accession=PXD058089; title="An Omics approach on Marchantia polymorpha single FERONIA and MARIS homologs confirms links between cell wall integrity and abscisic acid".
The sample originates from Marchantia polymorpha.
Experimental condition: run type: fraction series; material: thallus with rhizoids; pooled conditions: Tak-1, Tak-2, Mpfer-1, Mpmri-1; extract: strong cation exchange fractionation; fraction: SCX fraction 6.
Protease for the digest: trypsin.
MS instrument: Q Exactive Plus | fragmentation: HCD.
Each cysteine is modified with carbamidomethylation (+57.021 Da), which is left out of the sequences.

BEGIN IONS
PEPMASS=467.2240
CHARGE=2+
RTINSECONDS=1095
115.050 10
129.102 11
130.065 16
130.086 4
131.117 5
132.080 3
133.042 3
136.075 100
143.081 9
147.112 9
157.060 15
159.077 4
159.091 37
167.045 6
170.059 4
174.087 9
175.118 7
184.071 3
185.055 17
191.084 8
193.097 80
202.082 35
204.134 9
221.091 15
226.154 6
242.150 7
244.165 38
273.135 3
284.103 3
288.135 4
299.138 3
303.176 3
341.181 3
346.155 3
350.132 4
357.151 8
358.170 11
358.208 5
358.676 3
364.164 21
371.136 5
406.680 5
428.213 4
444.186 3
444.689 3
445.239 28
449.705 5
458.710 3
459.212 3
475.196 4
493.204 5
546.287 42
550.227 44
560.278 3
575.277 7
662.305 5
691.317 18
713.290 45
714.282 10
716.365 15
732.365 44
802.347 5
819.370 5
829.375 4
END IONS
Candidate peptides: {"SNWTSNPK": "secure, 99%"}
Mods: none | Elemental formula: C40H60N12O14 | Monoisotopic mass: 932.4352 Da | Precursor mass error: -1.9 ppm | Intensity explained: 37% | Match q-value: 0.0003 | Source protein: Lipoxygenase (AXG93_2507s1220, A0A176W5K5) | Protein positions: 915-922 | Species: Marchantia polymorpha
Fragment ions: y1-H2O (129.102), y1-NH3 (130.086), y1 (147.112), imm W (159.091), a2 (174.087), b2-H2O (184.071), b2-NH3 (185.055), b2 (202.082), y2-H2O (226.154), y2 (244.165), y3-NH3 (341.181), y6-NH3++ (358.170), y3 (358.208), b3-NH3 (371.136), y4-NH3 (428.213), y4 (445.239), parent-NH3++ (458.710), parent-NH3++ iso1 (459.212), y5 (546.287), y6 (732.365), y7-NH3 (829.375)